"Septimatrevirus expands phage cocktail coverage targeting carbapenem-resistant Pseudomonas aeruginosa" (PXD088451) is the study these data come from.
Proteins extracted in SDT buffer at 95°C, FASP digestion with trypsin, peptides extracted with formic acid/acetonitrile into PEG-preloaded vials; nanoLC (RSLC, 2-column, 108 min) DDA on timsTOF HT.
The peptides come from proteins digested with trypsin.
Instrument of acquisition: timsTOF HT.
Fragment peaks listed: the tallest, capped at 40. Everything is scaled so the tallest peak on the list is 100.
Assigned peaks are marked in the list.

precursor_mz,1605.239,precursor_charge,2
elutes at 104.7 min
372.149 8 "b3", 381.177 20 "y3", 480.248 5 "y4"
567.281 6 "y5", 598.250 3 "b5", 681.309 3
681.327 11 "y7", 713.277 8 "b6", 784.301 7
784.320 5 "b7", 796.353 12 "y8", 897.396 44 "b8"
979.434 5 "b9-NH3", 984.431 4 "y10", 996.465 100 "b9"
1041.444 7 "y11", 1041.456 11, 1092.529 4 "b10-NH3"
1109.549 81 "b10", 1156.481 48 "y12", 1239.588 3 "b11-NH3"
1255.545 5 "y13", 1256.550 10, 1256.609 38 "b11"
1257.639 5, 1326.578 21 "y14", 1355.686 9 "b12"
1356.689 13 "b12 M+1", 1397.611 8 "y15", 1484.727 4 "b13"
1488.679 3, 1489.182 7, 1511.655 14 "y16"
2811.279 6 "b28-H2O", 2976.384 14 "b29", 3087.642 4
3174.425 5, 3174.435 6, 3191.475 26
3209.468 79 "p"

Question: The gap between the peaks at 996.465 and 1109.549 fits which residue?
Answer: Subtraction gives 113.084, which matches the residue mass of leucine or isoleucine (L/I) (113.084).

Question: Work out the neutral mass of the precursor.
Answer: In daltons, 3208.463, from (m/z − 1.00728) × 2.

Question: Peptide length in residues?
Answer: Its length is 31 residues.

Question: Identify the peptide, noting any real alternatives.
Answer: NQEPEDALVLFVEDVNAAVDGSTDGGSVFSQ [high, 99%]

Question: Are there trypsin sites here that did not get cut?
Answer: Count: 0.

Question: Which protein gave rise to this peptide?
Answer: Capsid and scaffold protein (A0A6M4B771, Pseudomonas phage), residues 309 to 339.

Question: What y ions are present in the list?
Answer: y3, y4, y5, y7, y8, y10, y11, y12, y13, y14, y15 and y16.

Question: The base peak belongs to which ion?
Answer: m/z 996.465: b9, the first 9 residues (NQEPEDALV), charge 1+.